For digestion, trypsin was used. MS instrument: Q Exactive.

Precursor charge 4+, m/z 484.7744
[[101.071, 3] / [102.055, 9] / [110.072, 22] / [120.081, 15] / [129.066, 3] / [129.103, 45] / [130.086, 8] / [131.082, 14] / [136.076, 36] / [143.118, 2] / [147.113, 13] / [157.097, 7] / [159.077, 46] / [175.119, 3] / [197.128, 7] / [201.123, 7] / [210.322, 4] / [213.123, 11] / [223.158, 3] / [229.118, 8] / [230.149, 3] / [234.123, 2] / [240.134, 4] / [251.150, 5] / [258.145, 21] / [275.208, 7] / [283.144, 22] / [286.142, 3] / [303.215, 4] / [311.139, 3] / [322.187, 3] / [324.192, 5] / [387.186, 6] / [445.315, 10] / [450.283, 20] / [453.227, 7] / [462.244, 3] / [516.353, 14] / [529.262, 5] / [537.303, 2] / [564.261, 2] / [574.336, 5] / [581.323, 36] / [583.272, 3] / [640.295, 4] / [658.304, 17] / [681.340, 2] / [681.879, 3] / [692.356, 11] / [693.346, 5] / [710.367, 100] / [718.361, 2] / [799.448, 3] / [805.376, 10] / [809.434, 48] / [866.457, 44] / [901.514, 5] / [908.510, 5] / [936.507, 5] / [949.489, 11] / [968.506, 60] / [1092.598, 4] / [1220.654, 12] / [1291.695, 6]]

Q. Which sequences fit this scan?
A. (-17.03)-QIVLHPGAHVGAGAEAGIKK
Conf.: 0.99

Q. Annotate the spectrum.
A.
m/z 129.103: y1-H2O
m/z 110.072: immonium H
m/z 516.353: y5
m/z 147.113: y1
m/z 1220.654: b13
m/z 445.315: y4
m/z 102.055: immonium E
m/z 130.086: y1-NH3
m/z 275.208: y2
m/z 197.128: a2
m/z 1291.695: b14
m/z 936.507: b9
m/z 908.510: a9
m/z 574.336: b5
m/z 324.192: b3
m/z 901.514: y10
m/z 1092.598: b11
m/z 681.879: y15(2+)
m/z 799.448: b8
m/z 223.158: y4(2+)
m/z 101.071: immonium Q